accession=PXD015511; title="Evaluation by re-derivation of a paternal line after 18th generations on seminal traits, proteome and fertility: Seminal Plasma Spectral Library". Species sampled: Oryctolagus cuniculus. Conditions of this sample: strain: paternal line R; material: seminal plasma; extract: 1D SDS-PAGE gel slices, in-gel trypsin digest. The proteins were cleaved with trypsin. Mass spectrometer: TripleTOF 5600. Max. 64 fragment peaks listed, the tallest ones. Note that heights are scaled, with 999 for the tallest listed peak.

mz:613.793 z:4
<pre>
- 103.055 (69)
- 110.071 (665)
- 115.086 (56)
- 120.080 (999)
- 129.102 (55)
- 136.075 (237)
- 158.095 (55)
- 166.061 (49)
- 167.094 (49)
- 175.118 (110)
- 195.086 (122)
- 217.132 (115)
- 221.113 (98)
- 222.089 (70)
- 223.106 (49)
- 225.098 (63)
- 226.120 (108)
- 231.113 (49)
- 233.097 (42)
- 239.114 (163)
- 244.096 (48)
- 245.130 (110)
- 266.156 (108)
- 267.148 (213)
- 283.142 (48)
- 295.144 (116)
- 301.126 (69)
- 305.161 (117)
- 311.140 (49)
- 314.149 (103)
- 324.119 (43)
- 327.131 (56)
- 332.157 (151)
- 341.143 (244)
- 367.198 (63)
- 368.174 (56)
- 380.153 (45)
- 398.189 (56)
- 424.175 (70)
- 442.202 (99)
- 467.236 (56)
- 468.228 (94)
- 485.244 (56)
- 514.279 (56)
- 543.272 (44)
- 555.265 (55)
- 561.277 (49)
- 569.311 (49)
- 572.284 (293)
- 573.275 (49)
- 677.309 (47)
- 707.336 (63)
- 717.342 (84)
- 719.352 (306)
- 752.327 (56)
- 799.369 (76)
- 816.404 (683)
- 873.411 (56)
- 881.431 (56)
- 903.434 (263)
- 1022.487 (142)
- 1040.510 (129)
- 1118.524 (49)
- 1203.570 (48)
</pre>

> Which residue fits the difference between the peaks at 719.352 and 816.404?
Between the peaks lies a gap of 97.052, matching proline (P), for which the residue mass is 97.053.

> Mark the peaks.
| m/z | ion |
|---|---|
| 110.071 | H immonium |
| 120.080 | F immonium |
| 136.075 | Y immonium |
| 158.095 | y1-NH3+ |
| 175.118 | y1+ |
| 217.132 | int(PF-CO) |
| 225.098 | int(HS) |
| 226.120 | int(PQ) |
| 239.114 | int(TH) |
| 245.130 | int(PF) |
| 267.148 | a2+ |
| 283.142 | int(FY-CO) |
| 295.144 | b2+ |
| 305.161 | y2-NH3+ |
| 311.140 | int(FY) |
| 341.143 | int(PQD) |
| 468.228 | y3-NH3+ |
| 485.244 | y3+ |
| 514.279 | int(FTHK) |
| 555.265 | y4-NH3+ |
| 572.284 | y4+ |
| 717.342 | y11-H2O++ |
| 719.352 | y5+ |
| 752.327 | int(PQDTFY) |
| 799.369 | y6-NH3+ |
| 816.404 | y6+ |
| 903.434 | y7+ |
| 1022.487 | y8-H2O+ |
| 1040.510 | y8+ |
| 1203.570 | y9+ |

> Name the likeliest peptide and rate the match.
{"FFTHKPQDTFYHSPFSYFR": "99%"}

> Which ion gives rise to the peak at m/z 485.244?
m/z 485.244 = y3+; the last 3 residues (YFR), charge 1+.

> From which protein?
Clusterin (CLU, Q9XSC5), residues 194 to 212.

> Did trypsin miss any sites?
No site was missed.

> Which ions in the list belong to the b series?
b2.